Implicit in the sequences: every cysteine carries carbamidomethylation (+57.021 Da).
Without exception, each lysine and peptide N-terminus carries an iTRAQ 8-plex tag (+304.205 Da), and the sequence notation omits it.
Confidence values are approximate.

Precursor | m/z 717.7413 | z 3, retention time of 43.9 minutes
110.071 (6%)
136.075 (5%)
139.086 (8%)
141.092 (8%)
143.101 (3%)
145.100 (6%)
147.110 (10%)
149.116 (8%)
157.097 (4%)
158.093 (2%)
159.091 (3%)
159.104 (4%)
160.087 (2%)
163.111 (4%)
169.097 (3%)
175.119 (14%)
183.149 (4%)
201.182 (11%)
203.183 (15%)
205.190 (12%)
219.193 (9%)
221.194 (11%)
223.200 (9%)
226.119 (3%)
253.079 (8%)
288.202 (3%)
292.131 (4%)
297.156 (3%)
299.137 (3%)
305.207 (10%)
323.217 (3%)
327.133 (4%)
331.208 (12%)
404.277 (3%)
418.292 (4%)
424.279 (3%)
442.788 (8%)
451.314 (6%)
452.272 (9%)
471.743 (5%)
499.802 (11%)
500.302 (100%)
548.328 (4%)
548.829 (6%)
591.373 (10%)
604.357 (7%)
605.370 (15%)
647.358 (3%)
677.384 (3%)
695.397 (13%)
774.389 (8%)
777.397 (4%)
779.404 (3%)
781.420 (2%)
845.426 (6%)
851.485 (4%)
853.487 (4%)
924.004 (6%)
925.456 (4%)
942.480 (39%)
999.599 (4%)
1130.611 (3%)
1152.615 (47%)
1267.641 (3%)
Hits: {"FKDPLPAGAWEGVR": 0.99}
Mods: only the fixed ones
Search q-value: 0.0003
Observed mass: 2150.202 Da
Explained peaks:
m/z 175.119: y1
m/z 331.208: y3
m/z 774.389: y7
m/z 845.426: y8
m/z 942.480: y9
m/z 471.743: y9++
m/z 1152.615: y11
m/z 1267.641: y12
m/z 442.788: b2++
m/z 999.599: b3
m/z 500.302: b3++
m/z 548.829: b4++
m/z 605.370: b5++
m/z 158.093: y1-NH3
m/z 925.456: y9-NH3
m/z 424.279: a1
m/z 157.097: int(GV)
m/z 169.097: int(PA)
m/z 226.119: int(PAG)
m/z 297.156: int(PAGA)
m/z 159.091: imm(W)

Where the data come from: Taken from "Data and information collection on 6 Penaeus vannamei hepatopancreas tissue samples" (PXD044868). The analysed material came from Penaeus vannamei. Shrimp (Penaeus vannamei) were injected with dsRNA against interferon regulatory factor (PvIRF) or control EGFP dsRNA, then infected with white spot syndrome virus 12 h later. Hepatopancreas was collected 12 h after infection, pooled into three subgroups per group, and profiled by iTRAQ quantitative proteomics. Sample details: material: hepatopancreas; treatment: white spot syndrome virus infection; time: 12 h post infection. Protease used: trypsin. Which instrument? Q Exactive HF.